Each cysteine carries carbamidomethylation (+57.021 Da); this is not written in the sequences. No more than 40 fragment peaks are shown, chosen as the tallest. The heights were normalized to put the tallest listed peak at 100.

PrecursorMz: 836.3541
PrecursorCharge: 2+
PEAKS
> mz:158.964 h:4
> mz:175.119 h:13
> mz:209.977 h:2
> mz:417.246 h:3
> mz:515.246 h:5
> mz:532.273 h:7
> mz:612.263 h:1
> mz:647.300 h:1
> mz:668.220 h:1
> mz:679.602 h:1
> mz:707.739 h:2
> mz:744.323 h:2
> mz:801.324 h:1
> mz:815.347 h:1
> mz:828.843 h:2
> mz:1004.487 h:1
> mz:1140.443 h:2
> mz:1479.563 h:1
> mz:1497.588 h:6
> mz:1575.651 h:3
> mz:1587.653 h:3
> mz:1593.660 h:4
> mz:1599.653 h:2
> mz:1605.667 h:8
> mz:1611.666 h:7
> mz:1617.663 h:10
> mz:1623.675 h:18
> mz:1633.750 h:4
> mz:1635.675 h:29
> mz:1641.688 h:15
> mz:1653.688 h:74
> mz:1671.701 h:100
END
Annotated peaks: 175.119: y1; 417.246: y3; 515.246: y4-NH3; 532.273: y4; 668.220: y5-NH3; 744.323: b10; 1140.443: b13; 1497.588: b16; 1671.701: parent
Hits:
1. KGGSGGGGGESRDDIER plus a calcium ion in place of two protons (+37.947 Da), site not determined	40%

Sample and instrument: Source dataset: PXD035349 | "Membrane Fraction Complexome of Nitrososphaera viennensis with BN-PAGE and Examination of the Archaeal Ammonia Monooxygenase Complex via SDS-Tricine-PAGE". Sample organism: Nitrososphaera viennensis EN76. Sample details: strain: EN76; material: membrane fraction; medium: freshwater medium with ammonium chloride and pyruvate; setting: continuous bioreactor culture; extract: n-dodecyl-beta-D-maltoside solubilised membrane proteins, gel bands. The peptides result from digestion with trypsin. Note that the instrument was Q Exactive HF. Fragment peaks have been charge-reduced to 1+ wherever their charge could be determined.